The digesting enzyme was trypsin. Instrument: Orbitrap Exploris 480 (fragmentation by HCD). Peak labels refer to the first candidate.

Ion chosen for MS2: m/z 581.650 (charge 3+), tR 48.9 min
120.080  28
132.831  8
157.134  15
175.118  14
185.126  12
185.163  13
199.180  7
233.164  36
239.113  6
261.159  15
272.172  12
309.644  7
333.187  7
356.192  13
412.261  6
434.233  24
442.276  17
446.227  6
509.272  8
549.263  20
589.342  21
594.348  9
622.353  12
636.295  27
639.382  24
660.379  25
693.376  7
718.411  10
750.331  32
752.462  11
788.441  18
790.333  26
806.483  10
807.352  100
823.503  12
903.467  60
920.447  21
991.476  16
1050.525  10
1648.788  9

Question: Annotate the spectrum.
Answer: 175.118 is y1 +R | 333.187 is y3 +SA | 434.233 is y4 +T | 549.263 is y5 +D | 636.295 is y6 +S | 750.331 is y7 +N | 807.352 is y8 +G | 920.447 is y9 +I | 991.476 is y10 +A | 356.192 is b3 +LNQ | 639.382 is b6 +LGL | 752.462 is b7 +L | 823.503 is b8 +A | 309.644 is y6-H2O²⁺ | 790.333 is y8-NH3 | 509.272 is b5-NH3 | 622.353 is b6-NH3 | 806.483 is b8-NH3 | 157.134 is internal-LA-CO | 185.126 is internal-LA

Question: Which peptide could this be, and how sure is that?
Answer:
1) LNQLGLLAIGNSDTSAR: 0.99

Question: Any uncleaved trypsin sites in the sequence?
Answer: There are none.

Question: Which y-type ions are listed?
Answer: y1, y3, y4, y5, y6, y7, y8, y9 and y10.

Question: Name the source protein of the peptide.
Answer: Putative aminopeptidase W07G4.4 (lap-2, Q27245), residues 156 to 172.